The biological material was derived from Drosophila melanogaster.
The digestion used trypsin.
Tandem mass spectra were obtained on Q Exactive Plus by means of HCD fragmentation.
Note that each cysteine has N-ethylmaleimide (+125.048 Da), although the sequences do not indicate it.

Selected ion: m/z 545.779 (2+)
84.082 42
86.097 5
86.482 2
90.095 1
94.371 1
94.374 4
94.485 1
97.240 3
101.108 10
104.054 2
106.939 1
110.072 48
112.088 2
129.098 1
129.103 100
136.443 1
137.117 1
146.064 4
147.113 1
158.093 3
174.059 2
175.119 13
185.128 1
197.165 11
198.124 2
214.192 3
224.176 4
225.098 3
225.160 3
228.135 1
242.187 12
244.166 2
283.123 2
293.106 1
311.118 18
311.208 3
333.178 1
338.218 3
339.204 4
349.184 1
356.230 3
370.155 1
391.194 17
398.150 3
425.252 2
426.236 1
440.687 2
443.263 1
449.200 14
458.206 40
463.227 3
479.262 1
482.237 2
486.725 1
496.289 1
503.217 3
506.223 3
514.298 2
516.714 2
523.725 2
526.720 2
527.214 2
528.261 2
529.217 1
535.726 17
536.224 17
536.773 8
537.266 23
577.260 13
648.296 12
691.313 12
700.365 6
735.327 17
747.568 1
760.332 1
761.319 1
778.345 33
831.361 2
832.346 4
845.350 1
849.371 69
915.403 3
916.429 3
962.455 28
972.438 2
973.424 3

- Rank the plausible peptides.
  KINSAADSER (firm)

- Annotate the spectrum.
  175.119 = y1; 391.194 = y3; 506.223 = y4; 577.260 = y5; 648.296 = y6; 735.327 = y7; 849.371 = y8; 962.455 = y9; 242.187 = b2; 356.230 = b3; 443.263 = b4; 514.298 = b5; 700.365 = b7; 158.093 = y1-NH3; 831.361 = y8-H2O; 832.346 = y8-NH3; 224.176 = b2-H2O; 225.160 = b2-NH3; 338.218 = b3-H2O; 339.204 = b3-NH3; 425.252 = b4-H2O; 426.236 = b4-NH3; 496.289 = b5-H2O; 101.108 = a1; 214.192 = a2; 536.773 = prec-H2O++; 537.266 = prec-NH3++; 84.082 = imm. K-NH3; 86.097 = imm. L/I; 112.088 = imm. R-NH3

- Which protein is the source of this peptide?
  Replication protein A 70 kDa DNA-binding subunit (RPA1, Q24492), residues 32 to 41.